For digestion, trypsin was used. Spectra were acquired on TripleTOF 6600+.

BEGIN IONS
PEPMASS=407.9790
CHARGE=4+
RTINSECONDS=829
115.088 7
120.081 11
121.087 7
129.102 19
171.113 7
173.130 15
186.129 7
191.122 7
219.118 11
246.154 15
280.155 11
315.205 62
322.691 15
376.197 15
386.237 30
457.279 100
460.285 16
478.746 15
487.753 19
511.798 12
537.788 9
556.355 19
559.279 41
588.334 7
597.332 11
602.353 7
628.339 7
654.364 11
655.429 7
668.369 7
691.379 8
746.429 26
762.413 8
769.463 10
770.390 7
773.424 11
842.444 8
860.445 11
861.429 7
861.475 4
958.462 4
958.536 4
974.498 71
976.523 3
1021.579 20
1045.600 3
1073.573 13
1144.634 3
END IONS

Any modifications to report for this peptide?
No.

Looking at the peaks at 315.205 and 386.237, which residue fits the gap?
That is a gap of 71.032, so it matches alanine (A) (residue mass 71.037).

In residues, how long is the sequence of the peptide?
The peptide has 16 residues.

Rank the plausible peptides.
SVRDTITSNVVAAPAK, 0.99

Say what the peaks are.
y1-H2O = 129.102; internal VA = 171.113; y3 = 315.205; y4 = 386.237; y5 = 457.279; b9-H2O^2 = 478.746; b9^2 = 487.753; y6 = 556.355; b5 = 559.279; b6-H2O = 654.364; y7 = 655.429; y8 = 769.463; b7 = 773.424; b8-H2O = 842.444; b8 = 860.445; b9 = 974.498; b10 = 1073.573